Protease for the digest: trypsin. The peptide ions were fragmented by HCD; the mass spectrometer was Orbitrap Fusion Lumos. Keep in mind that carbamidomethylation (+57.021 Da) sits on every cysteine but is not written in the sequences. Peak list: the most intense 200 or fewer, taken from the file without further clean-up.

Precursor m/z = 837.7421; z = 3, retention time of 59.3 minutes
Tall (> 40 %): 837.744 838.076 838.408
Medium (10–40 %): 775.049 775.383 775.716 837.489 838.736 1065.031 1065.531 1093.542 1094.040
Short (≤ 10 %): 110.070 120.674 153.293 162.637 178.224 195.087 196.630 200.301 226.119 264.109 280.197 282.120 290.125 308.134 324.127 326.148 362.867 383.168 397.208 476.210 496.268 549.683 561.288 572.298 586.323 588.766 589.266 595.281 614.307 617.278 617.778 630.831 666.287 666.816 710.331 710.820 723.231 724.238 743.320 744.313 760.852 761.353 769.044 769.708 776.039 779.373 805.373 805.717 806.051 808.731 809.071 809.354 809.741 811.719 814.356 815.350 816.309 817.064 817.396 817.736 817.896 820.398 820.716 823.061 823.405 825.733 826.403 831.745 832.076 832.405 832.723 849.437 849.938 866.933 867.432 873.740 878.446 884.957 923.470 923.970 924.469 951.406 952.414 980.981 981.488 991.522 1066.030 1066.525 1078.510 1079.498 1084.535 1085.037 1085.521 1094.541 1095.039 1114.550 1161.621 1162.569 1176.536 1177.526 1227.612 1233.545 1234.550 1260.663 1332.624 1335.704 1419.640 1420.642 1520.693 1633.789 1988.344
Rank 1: STHGPADLVLTSVGPQHAGTYSCR - 0.99
Modified residues: only the fixed ones
Monoisotopic mass: 2510.1972 Da
Precursor mass error: +2.9 ppm
Intensity explained: 85%
Bonds covered: 16 of 23
Neutral mass: 2510.204 Da
Fragment matches: [(110.070, "immonium H"), (195.087, "internal-HG"), (226.119, "internal-PQ"), (308.134, "b3-18"), (326.148, "b3"), (383.168, "b4"), (397.208, "internal-PADL"), (476.210, "y8(2+)"), (496.268, "b10(2+)"), (588.766, "y10(2+)"), (589.266, "y10(2+) iso1"), (617.278, "y11(2+)"), (617.778, "y11(2+) iso1"), (630.831, "b13-18(2+)"), (666.287, "b7"), (666.816, "y12(2+)"), (710.331, "y13(2+)"), (743.320, "y6"), (760.852, "y14(2+)"), (761.353, "y14(2+) iso1"), (775.049, "y22(3+)"), (775.383, "y22(3+) iso1"), (775.716, "y22(3+) iso2"), (779.373, "b8"), (808.731, "y23(3+)"), (809.071, "y23(3+) iso1"), (814.356, "y7"), (817.396, "y15(2+)"), (817.896, "y15(2+) iso1"), (831.745, "p-18(3+)"), (832.076, "p-18(3+) iso1"), (832.405, "p-18(3+) iso2"), (837.744, "p(3+)"), (838.076, "p(3+) iso1"), (838.408, "p(3+) iso2"), (838.736, "p(3+) iso3"), (849.437, "b17(2+)"), (849.938, "b17(2+) iso1"), (866.933, "y16(2+)"), (867.432, "y16(2+) iso1"), (878.446, "b9"), (884.957, "b18(2+)"), (923.470, "y17(2+)"), (923.970, "y17(2+) iso1"), (924.469, "y17(2+) iso2"), (951.406, "y8"), (952.414, "y8 iso1"), (980.981, "y18(2+)"), (981.488, "y18(2+) iso1"), (991.522, "b10"), (1065.031, "y20(2+)"), (1065.531, "y20(2+) iso1"), (1066.030, "y20(2+) iso2"), (1066.525, "y20(2+) iso3"), (1084.535, "y21-18(2+)"), (1085.037, "y21-18(2+) iso1"), (1093.542, "y21(2+)"), (1094.040, "y21(2+) iso1"), (1094.541, "y21(2+) iso2"), (1095.039, "y21(2+) iso3"), (1176.536, "y10"), (1233.545, "y11"), (1234.550, "y11 iso1"), (1260.663, "b13-18"), (1332.624, "y12"), (1335.704, "b14"), (1419.640, "y13"), (1420.642, "y13 iso1"), (1520.693, "y14"), (1633.789, "y15")]